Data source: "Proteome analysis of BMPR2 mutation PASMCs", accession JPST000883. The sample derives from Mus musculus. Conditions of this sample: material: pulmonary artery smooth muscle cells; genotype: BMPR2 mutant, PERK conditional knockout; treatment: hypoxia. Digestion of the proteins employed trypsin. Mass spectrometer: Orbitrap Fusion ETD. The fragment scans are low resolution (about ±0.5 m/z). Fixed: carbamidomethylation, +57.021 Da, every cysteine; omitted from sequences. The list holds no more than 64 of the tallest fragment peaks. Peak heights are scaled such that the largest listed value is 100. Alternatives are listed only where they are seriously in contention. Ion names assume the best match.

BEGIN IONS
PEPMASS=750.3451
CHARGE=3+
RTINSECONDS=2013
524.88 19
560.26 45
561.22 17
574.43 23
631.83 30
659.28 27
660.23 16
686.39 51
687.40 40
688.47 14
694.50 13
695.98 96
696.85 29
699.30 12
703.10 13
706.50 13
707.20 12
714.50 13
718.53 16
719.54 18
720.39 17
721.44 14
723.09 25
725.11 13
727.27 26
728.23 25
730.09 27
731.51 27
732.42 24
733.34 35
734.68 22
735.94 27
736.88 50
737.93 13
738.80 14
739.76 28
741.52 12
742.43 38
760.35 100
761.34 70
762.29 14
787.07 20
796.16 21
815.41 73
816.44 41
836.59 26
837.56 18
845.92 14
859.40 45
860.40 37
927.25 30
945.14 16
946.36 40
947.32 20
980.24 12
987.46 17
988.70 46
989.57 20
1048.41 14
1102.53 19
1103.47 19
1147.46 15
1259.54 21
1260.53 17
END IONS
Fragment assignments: nothing assigned
Matches: unknown